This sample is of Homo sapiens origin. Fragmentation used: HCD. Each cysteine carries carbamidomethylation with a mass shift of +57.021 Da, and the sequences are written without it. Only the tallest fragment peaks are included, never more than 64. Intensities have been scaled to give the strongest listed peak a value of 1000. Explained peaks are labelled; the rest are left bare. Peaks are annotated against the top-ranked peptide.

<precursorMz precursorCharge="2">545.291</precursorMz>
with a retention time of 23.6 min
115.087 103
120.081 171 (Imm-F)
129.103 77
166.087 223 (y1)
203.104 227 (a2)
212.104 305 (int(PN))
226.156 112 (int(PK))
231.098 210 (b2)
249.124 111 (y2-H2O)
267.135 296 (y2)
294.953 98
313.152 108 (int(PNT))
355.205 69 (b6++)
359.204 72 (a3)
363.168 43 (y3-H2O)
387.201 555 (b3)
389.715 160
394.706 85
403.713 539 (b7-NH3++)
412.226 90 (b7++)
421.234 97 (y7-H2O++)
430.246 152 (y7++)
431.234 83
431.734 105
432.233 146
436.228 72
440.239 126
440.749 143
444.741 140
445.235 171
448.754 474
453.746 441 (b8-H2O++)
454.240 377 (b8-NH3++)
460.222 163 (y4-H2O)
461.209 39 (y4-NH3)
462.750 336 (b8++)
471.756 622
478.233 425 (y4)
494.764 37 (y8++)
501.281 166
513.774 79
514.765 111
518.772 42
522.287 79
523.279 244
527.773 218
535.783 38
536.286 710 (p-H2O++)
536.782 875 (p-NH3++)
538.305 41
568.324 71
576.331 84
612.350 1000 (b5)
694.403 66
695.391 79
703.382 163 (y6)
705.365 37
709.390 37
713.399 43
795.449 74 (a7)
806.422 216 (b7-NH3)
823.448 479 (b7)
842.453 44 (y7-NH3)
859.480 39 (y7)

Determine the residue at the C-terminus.
Phenylalanine, written F.

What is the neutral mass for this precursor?
1088.567 Da, where the mass equals 2 times (m/z − 1.00728).

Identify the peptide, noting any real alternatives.
1. TERPKPNTF, 99%

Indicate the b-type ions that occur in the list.
b2, b3, b5, b6, b7 and b8.

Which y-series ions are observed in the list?
y1, y2, y4, y6, y7 and y8.

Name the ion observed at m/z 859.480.
m/z 859.480 = y7; the last 7 residues (RPKPNTF), charge 1+.